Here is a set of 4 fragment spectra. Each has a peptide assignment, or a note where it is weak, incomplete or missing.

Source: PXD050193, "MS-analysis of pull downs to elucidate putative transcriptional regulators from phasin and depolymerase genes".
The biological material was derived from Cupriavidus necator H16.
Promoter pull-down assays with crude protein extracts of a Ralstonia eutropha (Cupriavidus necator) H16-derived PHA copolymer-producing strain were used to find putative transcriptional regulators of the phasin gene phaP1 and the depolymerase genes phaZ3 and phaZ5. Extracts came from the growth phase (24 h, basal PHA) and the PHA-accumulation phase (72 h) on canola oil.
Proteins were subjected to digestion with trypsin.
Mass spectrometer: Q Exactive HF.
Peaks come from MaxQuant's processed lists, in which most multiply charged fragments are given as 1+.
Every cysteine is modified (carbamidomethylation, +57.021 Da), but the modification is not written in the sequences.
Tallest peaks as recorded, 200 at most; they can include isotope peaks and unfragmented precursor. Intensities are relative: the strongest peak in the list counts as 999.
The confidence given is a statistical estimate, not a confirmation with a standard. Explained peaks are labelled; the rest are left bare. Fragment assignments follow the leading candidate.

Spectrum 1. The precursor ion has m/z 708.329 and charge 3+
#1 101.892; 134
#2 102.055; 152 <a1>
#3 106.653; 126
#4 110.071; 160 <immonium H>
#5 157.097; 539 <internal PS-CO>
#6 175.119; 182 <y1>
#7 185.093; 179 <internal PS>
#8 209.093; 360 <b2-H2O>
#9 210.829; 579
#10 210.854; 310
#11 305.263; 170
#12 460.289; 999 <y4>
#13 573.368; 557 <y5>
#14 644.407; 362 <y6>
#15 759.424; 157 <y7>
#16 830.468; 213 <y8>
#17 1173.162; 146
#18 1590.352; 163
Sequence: EPSPPMGHEDTDADAIATIR
Assignment confidence: good, 90%
Modified residues: none
Backbone bonds with an ion: 6 of 19
Taxon: Cupriavidus necator

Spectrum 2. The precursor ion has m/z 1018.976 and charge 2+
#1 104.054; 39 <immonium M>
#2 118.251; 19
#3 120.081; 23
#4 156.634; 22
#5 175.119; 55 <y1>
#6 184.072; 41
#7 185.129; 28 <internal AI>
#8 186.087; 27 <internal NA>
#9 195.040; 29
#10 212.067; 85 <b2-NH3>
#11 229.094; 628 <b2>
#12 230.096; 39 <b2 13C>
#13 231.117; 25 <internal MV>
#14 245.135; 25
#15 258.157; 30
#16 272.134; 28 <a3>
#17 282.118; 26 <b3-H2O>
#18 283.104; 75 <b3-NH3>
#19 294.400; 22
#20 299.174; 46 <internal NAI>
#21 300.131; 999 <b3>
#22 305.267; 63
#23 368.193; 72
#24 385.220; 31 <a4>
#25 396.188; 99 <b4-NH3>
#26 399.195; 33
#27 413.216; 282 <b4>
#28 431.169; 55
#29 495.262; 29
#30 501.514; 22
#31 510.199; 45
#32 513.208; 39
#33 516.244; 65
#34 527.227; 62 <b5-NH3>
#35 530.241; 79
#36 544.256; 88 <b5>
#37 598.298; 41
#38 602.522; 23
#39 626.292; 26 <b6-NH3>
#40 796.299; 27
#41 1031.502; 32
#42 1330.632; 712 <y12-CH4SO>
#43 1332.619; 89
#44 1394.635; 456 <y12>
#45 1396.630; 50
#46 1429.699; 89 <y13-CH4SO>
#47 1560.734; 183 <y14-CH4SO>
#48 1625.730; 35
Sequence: NNAIMVPM[Oxidation]ASVLTDEEMR
Assignment confidence: tentative, 50%
Competing matches: NNAIMVPMASVLTDEEM[Oxidation]R (tentative, 40%)
Taxon: Cupriavidus necator

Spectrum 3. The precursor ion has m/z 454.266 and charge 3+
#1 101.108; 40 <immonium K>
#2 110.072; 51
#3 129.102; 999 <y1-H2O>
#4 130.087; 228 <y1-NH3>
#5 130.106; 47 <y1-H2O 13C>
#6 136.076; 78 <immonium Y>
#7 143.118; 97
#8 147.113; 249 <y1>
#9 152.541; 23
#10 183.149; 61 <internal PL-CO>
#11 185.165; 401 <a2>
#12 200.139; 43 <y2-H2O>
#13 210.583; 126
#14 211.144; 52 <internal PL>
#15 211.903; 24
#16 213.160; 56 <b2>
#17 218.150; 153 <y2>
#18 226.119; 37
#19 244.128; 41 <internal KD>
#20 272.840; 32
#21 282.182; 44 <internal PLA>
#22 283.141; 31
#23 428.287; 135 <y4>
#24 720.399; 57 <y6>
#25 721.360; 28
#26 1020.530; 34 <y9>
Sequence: IVKDGKEYPLAK
Assignment confidence: firm, 99%
Modified residues: none
Backbone bonds with an ion: 6 of 11
Taxon: Cupriavidus necator

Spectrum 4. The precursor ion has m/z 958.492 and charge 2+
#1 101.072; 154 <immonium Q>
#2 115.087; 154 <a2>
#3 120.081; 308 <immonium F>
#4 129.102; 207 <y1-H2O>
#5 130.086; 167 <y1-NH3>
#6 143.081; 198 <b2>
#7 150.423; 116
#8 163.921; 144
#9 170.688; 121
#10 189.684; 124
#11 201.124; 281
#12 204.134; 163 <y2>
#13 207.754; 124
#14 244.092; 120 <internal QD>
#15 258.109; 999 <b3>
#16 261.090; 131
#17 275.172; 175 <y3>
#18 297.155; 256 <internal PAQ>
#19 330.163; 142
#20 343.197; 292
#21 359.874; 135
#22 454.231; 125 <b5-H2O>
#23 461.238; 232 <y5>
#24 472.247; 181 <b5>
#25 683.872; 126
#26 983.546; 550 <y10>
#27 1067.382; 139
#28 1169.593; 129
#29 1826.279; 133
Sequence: AADITFQDAPAQLLGEAGK
Assignment confidence: good, 90%
Modified residues: none
Backbone bonds with an ion: 7 of 18
Taxon: Cupriavidus necator